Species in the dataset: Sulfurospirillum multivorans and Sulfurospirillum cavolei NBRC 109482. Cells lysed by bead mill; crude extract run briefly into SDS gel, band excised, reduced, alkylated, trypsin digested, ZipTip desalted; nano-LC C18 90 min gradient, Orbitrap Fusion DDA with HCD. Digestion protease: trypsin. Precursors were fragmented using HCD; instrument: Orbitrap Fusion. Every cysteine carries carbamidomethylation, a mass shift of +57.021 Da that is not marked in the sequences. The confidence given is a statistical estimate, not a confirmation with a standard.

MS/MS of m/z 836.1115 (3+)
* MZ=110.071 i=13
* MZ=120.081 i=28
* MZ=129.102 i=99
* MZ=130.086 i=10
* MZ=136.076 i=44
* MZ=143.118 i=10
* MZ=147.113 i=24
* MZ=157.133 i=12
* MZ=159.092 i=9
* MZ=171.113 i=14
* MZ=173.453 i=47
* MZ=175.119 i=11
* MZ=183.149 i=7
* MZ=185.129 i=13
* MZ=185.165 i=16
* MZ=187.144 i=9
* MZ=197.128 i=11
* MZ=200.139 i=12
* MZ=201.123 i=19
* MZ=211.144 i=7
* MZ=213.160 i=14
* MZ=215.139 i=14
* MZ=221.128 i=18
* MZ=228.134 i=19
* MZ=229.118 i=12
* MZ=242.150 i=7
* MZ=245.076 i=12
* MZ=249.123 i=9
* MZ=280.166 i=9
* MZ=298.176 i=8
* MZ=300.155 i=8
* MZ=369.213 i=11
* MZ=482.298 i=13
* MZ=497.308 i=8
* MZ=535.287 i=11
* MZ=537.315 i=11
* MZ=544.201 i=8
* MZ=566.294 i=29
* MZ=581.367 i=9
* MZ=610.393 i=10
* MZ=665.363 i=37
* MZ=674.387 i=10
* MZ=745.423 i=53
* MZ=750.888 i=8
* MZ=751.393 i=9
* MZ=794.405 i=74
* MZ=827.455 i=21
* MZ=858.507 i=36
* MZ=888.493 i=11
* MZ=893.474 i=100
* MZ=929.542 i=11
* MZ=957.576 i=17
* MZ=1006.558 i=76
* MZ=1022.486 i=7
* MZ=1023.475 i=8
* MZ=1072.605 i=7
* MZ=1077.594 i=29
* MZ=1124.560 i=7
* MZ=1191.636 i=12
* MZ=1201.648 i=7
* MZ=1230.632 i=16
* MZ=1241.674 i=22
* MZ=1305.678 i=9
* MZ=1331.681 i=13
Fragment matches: y4 566.294; y5 665.363; y6 794.405; y7 893.474; y8 1006.558; y9 1077.594; y10 1191.636; y11 1305.678; b2 249.123; b6 674.387; b7 745.423; b8 858.507; b9 957.576; b10 1072.605; b11 1201.648; b14^2 750.888; a2 221.128; internal VA-28 143.118; internal AL-28 157.133; internal VA 171.113; internal AL 185.129; internal LV-28 185.165; internal TV 201.123; internal LV 213.160; internal VE 229.118; internal DE 245.076; internal PTV-18 280.166; internal PTV 298.176; internal PTVA 369.213; internal PTVAL 482.298; internal PTVALV 581.367; Imm-F 120.081; Imm-Y 136.076; b14^2 isotope 751.393
ID: TFKPTVALVDENNALVEVRDYI
Certainty: 99%
Theoretical neutral mass: 2505.3115 Da
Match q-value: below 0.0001
Source protein: Aspartate 1-decarboxylase (panD, A0AA86ANR7)
Observed mass: 2505.313 Da
Order taken from the database: T1-F2, K3-V6, R19-I22